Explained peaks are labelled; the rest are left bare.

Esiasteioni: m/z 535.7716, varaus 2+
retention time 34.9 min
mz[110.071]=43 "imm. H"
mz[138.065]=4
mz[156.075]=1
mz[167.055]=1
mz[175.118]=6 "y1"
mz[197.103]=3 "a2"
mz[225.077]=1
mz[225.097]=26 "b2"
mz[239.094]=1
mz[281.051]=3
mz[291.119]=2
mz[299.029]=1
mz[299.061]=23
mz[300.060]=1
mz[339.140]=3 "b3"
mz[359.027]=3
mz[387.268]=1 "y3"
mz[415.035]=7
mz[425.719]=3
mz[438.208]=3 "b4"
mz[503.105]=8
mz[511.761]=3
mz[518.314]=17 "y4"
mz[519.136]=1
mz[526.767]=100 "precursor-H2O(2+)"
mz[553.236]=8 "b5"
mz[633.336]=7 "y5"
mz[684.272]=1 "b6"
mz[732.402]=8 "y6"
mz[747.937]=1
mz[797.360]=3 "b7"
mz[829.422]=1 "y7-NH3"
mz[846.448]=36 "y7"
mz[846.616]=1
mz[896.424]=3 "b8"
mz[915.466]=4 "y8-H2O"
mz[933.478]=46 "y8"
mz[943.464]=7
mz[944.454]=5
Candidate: HSNVDMLVR
Match probability: 99%
Mods: none
Elemental formula: C44H75N15O14S
Mass error: -4.9 ppm
Explained intensity: 80%
Cleavages seen: 8 of 8
Source protein: 4'-phosphopantetheine phosphatase (PANK4, Q9NVE7)
Residues: 247-255
Species: Homo sapiens
Precursor neutral mass: 1069.529 Da

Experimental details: Biological source: Homo sapiens. The peptide ions were fragmented by HCD.